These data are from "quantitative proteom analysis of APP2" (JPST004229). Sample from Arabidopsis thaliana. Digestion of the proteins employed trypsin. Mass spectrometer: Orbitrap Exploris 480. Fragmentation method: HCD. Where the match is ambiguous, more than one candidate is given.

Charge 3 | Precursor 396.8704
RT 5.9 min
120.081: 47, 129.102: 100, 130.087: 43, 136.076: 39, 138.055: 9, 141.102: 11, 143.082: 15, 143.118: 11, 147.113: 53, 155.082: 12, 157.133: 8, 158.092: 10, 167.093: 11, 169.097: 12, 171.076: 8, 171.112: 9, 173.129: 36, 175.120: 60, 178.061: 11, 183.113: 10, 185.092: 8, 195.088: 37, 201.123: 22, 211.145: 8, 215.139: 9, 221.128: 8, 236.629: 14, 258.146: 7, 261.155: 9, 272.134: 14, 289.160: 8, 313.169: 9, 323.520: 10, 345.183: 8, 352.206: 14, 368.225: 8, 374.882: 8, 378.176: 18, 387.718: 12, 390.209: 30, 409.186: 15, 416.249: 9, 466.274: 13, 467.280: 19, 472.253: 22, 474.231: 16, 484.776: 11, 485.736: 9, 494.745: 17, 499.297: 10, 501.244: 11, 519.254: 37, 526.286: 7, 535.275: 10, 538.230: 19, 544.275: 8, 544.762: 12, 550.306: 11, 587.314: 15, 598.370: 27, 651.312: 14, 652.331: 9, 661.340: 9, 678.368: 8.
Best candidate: TVRDPTETNR (prob. 0.99)
Formula: C47H81N17O19 | Calculated monoisotopic mass: 1187.5895 Da | Mass error: -0.1 ppm | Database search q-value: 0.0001 | Precursor neutral mass: 1187.589 Da
Ion assignments: 175.12 y1, 289.16 y2, 390.21 y3, 519.25 y4, 494.75 y8++, 544.28 y9++, 201.12 b2, 472.25 b4, 236.63 b4++, 158.09 y1-NH3, 272.13 y2-NH3, 501.24 y4-H2O, 485.74 y8-H2O++, 535.28 y9-H2O++, 183.11 b2-H2O, 652.33 b6-H2O, 173.13 a2